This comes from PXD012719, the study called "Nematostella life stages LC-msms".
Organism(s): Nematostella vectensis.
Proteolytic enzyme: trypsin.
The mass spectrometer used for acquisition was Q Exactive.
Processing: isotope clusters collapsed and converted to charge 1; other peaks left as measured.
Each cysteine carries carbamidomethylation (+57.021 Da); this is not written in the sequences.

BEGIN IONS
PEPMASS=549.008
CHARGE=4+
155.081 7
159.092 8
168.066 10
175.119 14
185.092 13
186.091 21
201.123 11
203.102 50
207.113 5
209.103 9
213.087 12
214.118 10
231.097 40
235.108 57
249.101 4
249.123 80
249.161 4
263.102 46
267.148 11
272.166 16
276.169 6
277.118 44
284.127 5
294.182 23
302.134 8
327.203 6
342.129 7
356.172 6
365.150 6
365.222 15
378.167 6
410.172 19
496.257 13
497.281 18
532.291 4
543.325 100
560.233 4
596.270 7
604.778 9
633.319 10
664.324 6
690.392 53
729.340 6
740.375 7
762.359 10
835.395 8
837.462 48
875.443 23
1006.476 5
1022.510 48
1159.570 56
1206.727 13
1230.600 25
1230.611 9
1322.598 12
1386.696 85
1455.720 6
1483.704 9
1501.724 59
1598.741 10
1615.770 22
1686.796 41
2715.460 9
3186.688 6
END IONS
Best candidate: FETEANN(+0.98)GVAHFLEHMAFK [0.85] / FETEAN(+0.98)NGVAHFLEHMAFK [0.10]
Formula: C99H141N25O30S
Monoisotopic mass: 2191.9997 Da
From protein: Mitochondrial-processing peptidase subunit beta (NEMVEDRAFT_v1g168160, A7S9Y6)
Residues: 88-106
Assigned peaks, taking the likeliest candidate:
1386.696 y(12)
249.123 a(2)
1501.724 y(13)
1159.570 y(9)
203.102 internal ET-CO
1022.510 y(8)
277.118 b(2)
1686.796 y(15)
231.097 internal ET
294.182 y(2)
875.443 y(7)
1615.770 y(14)
365.222 y(3)
496.257 y(4)
213.087 internal ET-H2O
633.319 y(5)
762.359 y(6)
1598.741 y(14)-NH3
1230.611 y(10)
209.103 internal AH
1483.704 y(13)-H2O
302.134 internal TEA
835.395 y(15)-NH3++
276.169 y(2)-H2O
378.167 b(3)
356.172 internal AHF
560.233 b(5)-H2O